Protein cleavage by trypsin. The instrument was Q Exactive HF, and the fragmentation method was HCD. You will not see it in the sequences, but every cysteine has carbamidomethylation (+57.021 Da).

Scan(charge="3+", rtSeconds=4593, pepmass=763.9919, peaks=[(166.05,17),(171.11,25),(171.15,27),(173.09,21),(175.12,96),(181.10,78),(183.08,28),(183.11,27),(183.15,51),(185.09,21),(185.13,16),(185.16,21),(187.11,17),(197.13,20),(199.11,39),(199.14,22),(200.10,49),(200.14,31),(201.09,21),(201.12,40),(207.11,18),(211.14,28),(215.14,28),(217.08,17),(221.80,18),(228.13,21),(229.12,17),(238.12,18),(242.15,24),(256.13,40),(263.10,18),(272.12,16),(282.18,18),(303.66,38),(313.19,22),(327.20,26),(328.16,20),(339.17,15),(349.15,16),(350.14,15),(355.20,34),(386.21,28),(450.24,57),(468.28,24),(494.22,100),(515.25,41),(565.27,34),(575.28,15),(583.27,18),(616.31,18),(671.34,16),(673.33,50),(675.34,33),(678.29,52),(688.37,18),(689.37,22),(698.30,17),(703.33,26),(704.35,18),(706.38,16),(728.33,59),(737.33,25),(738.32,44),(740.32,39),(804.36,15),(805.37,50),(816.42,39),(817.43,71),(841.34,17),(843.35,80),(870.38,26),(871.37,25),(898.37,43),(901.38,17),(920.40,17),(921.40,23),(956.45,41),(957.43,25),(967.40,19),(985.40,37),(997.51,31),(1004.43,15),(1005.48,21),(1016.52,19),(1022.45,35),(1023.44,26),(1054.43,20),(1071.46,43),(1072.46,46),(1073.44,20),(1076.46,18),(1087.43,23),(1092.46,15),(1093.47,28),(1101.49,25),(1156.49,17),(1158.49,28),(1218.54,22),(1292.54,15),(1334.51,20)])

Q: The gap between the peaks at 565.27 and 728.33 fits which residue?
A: The observed gap, 163.06, agrees with the residue mass of tyrosine (Y), 163.06.

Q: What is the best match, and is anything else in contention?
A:
1. RSAAEM[Dioxidation]YGSSFDLDYDFQR, probability 90%

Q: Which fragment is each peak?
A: 175.12 (y_1), 843.35 (y_6), 728.33 (y_5), 450.24 (y_3), 678.29 (b_6), 1072.46 (y_8 13C), 1071.46 (y_8), 898.37 (b_8), 956.45 (y_7), 515.25 (b_5), 985.40 (b_9), 565.27 (y_4), 386.21 (b_4), 870.38 (a_8), 1218.54 (y_9), 1054.43 (b_10-H2O), 1334.51 (b_12), 967.40 (b_9-H2O), 841.34 (b_7), 272.12 (int. AAE)

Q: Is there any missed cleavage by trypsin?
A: 1, after R1.